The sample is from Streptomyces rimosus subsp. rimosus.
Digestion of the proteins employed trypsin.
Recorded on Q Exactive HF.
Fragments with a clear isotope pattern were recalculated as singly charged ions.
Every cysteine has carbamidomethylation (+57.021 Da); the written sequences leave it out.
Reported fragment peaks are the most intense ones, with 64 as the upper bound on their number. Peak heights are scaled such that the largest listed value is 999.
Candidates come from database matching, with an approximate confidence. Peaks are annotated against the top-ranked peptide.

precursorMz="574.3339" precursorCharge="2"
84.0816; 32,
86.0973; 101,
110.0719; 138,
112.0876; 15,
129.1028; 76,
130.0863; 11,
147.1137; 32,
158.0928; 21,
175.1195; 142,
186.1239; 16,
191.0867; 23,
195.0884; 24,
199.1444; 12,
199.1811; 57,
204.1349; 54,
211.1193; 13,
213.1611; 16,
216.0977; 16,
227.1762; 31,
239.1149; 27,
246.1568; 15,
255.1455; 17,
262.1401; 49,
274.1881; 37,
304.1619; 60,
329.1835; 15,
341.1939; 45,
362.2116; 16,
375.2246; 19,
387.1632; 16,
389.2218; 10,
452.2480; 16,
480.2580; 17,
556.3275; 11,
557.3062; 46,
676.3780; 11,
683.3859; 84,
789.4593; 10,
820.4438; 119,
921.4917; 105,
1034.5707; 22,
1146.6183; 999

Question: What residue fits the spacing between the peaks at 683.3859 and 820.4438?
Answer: Gap 137.0579: histidine (H), residue mass 137.0589.

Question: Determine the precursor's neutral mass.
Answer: 1146.653 Da, from (m/z − 1.00728) × 2.

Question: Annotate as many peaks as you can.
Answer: 147.11 (y1 +K), 204.13 (y2 +G), 341.19 (y3 +H), 683.39 (y7), 820.44 (y8 +H), 921.49 (y9 +T), 1034.57 (y10 +L), 227.18 (b2 +IL), 129.10 (y1-H2O), 130.09 (y1-NH3), 186.12 (y2-H2O), 452.25 (y9-H2O 2+), 676.38 (b7-H2O), 789.46 (b8-H2O), 199.18 (a2), 84.08 (imm. K-NH3), 86.10 (imm. L/I), 110.07 (imm. H)

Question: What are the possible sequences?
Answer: ILTHGATIHGK
Assignment confidence: almost certain, 99%
Next best: nothing close

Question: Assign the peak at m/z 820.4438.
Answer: That peak, m/z 820.4438, is y8: the last 8 residues (HGATIHGK), charge 1+.

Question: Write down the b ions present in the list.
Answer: b2.

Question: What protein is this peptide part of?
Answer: Long-chain-fatty-acid--CoA ligase (SRIMR7_18800, A0ABY3Z6Y0), residues 15 to 25.